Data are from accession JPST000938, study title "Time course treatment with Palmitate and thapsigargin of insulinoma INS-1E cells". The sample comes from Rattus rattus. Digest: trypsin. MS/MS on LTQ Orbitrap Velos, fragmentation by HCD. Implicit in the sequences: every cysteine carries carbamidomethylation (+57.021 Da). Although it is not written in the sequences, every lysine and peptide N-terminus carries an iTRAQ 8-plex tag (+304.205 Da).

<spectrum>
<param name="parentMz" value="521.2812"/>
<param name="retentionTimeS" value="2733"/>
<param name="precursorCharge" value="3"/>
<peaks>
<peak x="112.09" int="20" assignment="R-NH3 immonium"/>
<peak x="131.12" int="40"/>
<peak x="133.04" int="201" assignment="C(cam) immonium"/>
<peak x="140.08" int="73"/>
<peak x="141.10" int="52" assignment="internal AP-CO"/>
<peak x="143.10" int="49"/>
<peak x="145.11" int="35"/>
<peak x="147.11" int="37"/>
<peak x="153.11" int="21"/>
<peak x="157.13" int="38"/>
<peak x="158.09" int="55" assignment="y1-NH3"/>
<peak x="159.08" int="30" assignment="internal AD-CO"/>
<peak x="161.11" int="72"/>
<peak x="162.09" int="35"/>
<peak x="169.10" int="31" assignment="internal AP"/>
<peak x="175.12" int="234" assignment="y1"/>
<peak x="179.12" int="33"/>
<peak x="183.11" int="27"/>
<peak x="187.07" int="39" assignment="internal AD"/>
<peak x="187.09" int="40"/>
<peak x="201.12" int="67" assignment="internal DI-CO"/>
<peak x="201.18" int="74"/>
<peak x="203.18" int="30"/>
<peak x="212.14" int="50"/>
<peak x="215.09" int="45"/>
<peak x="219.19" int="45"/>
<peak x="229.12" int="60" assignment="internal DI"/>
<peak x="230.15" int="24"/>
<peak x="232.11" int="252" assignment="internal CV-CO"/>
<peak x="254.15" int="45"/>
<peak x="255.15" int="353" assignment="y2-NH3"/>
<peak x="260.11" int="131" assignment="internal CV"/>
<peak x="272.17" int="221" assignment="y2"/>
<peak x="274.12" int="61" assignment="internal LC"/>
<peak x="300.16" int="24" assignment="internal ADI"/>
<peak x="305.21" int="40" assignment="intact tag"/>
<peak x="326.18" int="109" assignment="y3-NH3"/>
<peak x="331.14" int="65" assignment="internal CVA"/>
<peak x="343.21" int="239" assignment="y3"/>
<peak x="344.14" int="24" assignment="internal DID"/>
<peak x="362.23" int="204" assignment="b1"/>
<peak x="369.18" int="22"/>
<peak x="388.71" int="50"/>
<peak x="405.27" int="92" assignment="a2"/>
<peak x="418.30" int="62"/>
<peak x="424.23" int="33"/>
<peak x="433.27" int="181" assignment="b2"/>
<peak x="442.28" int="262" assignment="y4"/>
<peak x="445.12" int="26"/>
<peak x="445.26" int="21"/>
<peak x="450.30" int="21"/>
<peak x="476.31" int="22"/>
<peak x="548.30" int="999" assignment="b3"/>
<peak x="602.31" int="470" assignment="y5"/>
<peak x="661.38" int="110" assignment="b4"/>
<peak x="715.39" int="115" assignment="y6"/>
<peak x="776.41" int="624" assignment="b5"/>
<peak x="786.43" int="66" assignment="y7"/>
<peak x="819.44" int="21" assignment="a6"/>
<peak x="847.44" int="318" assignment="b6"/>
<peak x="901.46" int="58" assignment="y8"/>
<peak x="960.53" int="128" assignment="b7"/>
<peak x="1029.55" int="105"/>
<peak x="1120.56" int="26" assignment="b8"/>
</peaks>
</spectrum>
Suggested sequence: GADIDALCVAPR
Posterior probability: 0.99
Mods: only the fixed ones | Calculated mass: 1560.8237 Da | Mass error: -1.2 ppm | Share of listed intensity explained: 84% | Bond coverage: 11 of 11 | Neutral mass: 1560.822 Da